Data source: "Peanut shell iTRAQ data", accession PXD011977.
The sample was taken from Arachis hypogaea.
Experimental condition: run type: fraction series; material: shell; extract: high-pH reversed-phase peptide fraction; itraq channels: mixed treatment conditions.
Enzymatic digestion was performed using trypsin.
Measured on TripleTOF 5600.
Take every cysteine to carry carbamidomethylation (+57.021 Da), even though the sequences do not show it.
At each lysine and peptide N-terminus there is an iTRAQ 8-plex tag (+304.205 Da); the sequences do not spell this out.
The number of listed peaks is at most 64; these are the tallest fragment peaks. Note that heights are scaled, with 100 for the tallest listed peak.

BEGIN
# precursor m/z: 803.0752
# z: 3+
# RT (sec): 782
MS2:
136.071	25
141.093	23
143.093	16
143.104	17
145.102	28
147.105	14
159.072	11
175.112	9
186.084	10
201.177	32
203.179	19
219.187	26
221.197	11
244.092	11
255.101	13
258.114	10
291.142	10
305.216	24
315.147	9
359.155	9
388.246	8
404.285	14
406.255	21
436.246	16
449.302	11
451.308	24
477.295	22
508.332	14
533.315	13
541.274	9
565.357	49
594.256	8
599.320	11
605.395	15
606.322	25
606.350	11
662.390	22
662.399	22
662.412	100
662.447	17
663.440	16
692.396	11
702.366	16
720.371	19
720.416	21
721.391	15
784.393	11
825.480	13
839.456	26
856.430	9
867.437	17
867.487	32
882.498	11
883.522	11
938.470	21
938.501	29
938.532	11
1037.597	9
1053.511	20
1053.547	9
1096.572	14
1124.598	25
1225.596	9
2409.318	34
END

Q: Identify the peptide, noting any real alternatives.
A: {"TAENFAN[+0.9840]ATGDQGYPGGK": "very strong"}

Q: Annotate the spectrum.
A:
internal-AN[+0.9840]AT: 359.155
b1+: 406.255
a2+: 449.302
b2+: 477.295
y2+: 508.332
y3+: 565.357
b3+: 606.350
y4+: 662.412
b4-H2O+: 702.366
b4+: 720.371
y5+: 825.480
a5+: 839.456
b5+: 867.437
y6+: 882.498
b6+: 938.501
b7+: 1053.511
b9+: 1225.596

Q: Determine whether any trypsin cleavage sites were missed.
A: None present.

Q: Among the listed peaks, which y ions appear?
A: y2, y3, y4, y5 and y6.

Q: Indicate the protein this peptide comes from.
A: Chlorophyll a-b binding protein, chloroplastic (Ahy_B10g101278, A0A444WZ23), residues 181 to 198.

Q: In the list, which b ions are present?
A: b1, b2, b3, b4, b5, b6, b7 and b9.